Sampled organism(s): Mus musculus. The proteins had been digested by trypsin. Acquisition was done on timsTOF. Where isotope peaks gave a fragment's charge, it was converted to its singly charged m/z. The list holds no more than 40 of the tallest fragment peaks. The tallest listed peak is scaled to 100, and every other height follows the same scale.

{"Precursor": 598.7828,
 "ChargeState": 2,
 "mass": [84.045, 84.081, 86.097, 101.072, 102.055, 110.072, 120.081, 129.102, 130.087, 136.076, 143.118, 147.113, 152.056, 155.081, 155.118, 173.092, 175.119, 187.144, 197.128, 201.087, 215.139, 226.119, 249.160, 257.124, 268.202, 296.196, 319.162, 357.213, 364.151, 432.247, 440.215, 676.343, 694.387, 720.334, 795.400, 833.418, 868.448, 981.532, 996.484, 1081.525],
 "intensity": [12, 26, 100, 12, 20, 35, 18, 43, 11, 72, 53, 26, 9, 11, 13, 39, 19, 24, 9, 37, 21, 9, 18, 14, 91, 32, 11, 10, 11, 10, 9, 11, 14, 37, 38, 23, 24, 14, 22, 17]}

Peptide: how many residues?
It contains 10 residues.

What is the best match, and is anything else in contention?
{"AEYLC(+57.02)QIGDK": "99%"}

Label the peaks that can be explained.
[(84.045, "imm. E-H2O"), (84.081, "imm. K-NH3"), (86.097, "imm. L/I"), (101.072, "imm. Q"), (102.055, "imm. E"), (129.102, "y_1-H2O+"), (130.087, "y_1-NH3+"), (136.076, "imm. Y"), (147.113, "y_1+"), (173.092, "a_2+"), (201.087, "b_2+"), (319.162, "y_3+"), (364.151, "b_3+"), (432.247, "y_4+"), (720.334, "y_6+"), (833.418, "y_7+"), (996.484, "y_8+")]

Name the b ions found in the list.
b2 and b3.

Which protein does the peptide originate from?
26S proteasome non-ATPase regulatory subunit 6 (Psmd6, Q99JI4), residues 108 to 117.

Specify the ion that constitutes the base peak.
m/z 86.097 is identified as imm. L/I, representing the immonium ion of leucine or isoleucine.